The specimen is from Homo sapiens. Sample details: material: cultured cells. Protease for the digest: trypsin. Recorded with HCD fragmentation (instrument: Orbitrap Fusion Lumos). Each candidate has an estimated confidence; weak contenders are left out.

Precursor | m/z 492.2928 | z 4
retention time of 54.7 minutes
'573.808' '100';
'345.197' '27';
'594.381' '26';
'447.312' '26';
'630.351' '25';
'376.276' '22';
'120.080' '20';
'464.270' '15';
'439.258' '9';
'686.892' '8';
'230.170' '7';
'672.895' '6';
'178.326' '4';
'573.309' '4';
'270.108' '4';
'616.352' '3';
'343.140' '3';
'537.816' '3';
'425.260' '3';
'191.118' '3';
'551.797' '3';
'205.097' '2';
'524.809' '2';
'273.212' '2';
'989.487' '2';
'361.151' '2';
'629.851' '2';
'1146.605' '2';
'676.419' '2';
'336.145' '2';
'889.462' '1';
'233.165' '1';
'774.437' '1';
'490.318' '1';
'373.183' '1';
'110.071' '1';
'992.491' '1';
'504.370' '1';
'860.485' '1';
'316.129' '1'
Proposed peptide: TRDFK[+229.1629]PGDLIFAK[+229.1629]
Estimated confidence: 99%
Other candidates: nothing close
Intensity explained: 72%
Bonds covered: 7 of 12
Source protein: PC4 and SFRS1-interacting protein (PSIP1, O75475)
Residues: 2-14
Taxon: Homo sapiens
Peak labels:
'573.808' '100' [b8^2+];
'345.197' '27' [?];
'594.381' '26' [y3];
'447.312' '26' [y2];
'630.351' '25' [b9^2+];
'376.276' '22' [y1];
'120.080' '20' [imm. F];
'464.270' '15' [?];
'439.258' '9' [b5^2+];
'686.892' '8' [b10^2+];
'230.170' '7' [intact tag];
'672.895' '6' [?];
'178.326' '4' [?];
'573.309' '4' [?];
'270.108' '4' [int(PGD)];
'616.352' '3' [?];
'343.140' '3' [?];
'537.816' '3' [?];
'425.260' '3' [?];
'191.118' '3' [?];
'551.797' '3' [?];
'205.097' '2' [?];
'524.809' '2' [?];
'273.212' '2' [?];
'989.487' '2' [?];
'361.151' '2' [?];
'629.851' '2' [?];
'1146.605' '2' [b8];
'676.419' '2' [?];
'336.145' '2' [?];
'889.462' '1' [?];
'233.165' '1' [?];
'774.437' '1' [?];
'490.318' '1' [?];
'373.183' '1' [b3];
'110.071' '1' [?];
'992.491' '1' [?];
'504.370' '1' [?];
'860.485' '1' [b5-NH3];
'316.129' '1' [?]